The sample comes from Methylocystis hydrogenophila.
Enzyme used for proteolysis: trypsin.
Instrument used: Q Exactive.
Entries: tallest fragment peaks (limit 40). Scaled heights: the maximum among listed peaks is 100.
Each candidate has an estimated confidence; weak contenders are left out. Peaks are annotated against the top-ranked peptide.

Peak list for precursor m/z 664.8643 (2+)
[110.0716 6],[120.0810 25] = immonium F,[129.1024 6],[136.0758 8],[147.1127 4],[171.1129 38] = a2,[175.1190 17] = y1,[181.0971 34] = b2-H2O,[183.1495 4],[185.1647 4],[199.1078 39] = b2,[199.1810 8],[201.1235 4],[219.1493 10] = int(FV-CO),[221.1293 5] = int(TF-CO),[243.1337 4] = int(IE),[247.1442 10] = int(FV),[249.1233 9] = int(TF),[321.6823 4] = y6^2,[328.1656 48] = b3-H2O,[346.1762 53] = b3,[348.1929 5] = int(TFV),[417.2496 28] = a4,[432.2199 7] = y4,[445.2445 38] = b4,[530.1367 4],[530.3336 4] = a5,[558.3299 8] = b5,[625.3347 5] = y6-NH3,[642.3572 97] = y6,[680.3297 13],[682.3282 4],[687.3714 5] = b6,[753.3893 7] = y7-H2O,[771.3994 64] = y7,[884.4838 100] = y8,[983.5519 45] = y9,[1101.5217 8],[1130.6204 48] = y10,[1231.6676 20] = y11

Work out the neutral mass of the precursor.
By the relation M = (m/z − 1.00728) × 2, M is 1327.714 Da.

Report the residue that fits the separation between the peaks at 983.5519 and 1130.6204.
The residue mass of phenylalanine (F) is 147.0684, which matches the gap of 147.0685.

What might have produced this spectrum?
PTFVIEPIGAER
Estimated confidence: confident, 99%